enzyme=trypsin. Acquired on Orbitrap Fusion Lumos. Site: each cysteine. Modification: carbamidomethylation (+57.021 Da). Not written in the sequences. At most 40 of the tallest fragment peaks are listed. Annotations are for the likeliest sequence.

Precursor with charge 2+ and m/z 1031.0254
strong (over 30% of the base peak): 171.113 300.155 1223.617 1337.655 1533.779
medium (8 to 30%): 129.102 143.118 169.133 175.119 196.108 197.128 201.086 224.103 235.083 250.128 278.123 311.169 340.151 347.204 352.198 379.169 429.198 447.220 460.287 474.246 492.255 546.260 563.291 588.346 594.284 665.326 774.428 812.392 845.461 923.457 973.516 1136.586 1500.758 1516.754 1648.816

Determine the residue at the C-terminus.
Arginine (R)

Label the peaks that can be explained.
175.12 y1 +R | 347.20 y3 +AT | 460.29 y4 +L | 588.35 y5 +Q | 774.43 y6 +W | 845.46 y7 +A | 973.52 y8 +Q | 1136.59 y9 +Y | 1223.62 y10 +S | 1337.66 y11 +N | 1533.78 y13 +PV | 1648.82 y14 +D | 171.11 b2 +VA | 300.16 b3 +E | 1516.75 y13-17 | 143.12 a2 | 169.13 int(PV-28) | 197.13 int(PV) | 201.09 int(AE) | 311.17 int(PVN) | 429.20 int(AELD)

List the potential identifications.
VAELDPVNSYQAWQLATR (near certain)

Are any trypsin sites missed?
Missed cleavages: none.

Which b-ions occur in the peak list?
b2 and b3.